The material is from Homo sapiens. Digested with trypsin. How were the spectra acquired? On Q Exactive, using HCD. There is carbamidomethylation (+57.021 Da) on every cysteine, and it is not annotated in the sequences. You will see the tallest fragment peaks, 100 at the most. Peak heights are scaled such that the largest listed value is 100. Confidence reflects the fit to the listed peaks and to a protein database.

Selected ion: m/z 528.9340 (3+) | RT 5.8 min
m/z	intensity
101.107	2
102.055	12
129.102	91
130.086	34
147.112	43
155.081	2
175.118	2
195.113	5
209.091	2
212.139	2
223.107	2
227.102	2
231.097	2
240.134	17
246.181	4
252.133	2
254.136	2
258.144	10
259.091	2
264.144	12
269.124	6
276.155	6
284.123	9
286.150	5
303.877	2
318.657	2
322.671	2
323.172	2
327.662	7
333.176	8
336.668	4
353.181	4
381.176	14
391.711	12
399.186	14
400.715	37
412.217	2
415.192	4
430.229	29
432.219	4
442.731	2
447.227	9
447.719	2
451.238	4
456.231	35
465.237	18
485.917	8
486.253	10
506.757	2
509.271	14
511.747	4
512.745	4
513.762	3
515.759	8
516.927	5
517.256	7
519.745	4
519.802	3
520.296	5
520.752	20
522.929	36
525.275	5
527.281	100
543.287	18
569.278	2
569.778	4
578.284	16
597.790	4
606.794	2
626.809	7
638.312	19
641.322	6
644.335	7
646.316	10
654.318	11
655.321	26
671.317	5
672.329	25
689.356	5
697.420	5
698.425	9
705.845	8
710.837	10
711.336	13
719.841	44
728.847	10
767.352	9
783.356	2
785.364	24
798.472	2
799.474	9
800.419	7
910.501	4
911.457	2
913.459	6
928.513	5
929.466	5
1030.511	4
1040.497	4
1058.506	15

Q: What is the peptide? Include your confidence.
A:
  SFQRHEKTHTGEK - very strong

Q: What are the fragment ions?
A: 101.107: immonium K, 102.055: immonium E, 129.102: y1-H2O, 130.086: y1-NH3, 147.112: y1, 258.144: y2-H2O, 276.155: y2, 327.662: y6-H2O(2+), 333.176: y3, 336.668: y6(2+), 391.711: y7-H2O(2+), 400.715: y7(2+), 456.231: y8-H2O(2+), 465.237: y8(2+), 522.929: p-H2O(3+), 626.809: b10(2+), 638.312: b5-H2O, 646.316: b11-H2O(2+), 654.318: y6-H2O, 655.321: b11(2+), 672.329: y6, 710.837: b12-H2O(2+), 711.336: b12-NH3(2+), 719.841: b12(2+), 767.352: b6-H2O, 785.364: b6, 800.419: y7, 911.457: y8-H2O, 913.459: b7, 929.466: y8